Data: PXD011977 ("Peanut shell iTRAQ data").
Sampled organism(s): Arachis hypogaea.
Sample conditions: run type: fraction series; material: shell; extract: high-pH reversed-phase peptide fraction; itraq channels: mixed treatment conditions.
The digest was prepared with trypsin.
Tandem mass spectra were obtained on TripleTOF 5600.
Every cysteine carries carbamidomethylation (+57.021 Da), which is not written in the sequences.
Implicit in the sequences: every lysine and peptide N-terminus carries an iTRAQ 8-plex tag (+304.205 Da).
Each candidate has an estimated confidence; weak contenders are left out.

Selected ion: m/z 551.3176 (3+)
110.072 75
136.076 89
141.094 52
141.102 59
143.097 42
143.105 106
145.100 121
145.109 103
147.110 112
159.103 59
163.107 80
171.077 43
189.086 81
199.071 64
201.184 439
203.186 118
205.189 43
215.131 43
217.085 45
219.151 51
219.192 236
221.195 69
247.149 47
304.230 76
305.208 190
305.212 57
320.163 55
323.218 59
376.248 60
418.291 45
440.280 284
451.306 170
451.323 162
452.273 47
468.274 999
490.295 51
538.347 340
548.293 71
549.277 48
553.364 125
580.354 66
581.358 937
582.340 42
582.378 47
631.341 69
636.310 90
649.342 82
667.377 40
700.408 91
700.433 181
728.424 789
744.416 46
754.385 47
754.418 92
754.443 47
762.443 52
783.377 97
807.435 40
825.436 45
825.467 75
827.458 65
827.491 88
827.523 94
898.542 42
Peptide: YLFVASESK
How sure: 99%
PTMs: only the fixed ones | Formula: C63[13C]14H122N16[15N]2O21 | Cleavages seen: 7 of 8 | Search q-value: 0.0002 | Observed mass: 1650.931 Da | Residues whose order the peaks leave open: S6-E7
Marked peaks:
468.27	b(1)
581.36	b(2)
728.42	b(3)
538.35	y(2)
440.28	a(1)
700.43	a(3)
451.32	y(1)
553.36	a(2)
754.42	y(4)
136.08	immonium Y
827.49	b(4)
825.47	y(5)
305.21	intact tag
898.54	b(5)
807.44	y(5)-H2O